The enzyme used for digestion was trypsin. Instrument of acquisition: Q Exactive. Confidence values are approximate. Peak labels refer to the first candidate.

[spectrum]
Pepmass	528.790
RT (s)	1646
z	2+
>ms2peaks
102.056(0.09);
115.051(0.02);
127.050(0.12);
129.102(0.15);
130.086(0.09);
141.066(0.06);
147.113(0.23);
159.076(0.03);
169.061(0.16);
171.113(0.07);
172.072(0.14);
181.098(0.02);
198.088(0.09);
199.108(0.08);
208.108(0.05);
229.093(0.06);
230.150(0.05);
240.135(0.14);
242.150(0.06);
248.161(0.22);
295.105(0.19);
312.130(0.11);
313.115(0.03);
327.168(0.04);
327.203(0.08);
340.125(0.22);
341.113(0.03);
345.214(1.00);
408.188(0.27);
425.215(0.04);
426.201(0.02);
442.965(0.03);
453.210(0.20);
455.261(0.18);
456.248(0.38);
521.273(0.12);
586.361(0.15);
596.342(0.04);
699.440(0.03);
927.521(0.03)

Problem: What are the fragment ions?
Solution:
147.113	y1
248.161	y2
345.214	y3
586.361	y5
699.440	y6
927.521	y9
129.102	y1-H2O
130.086	y1-NH3
230.150	y2-H2O
327.203	y3-H2O
455.261	y4-H2O
456.248	y4-NH3
169.061	b2-H2O
340.125	b4-H2O
341.113	b4-NH3
453.210	b5-H2O
102.056	a1
159.076	a2
115.051	int(GG)
171.113	int(PT-CO)
172.072	int(GN)
181.098	int(PT-H2O)
199.108	int(PT)
229.093	int(GGN)
242.150	int(IQ)
327.168	int(QPT)

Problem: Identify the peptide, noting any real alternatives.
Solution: EGGNIIQPTK
Reliability: 99%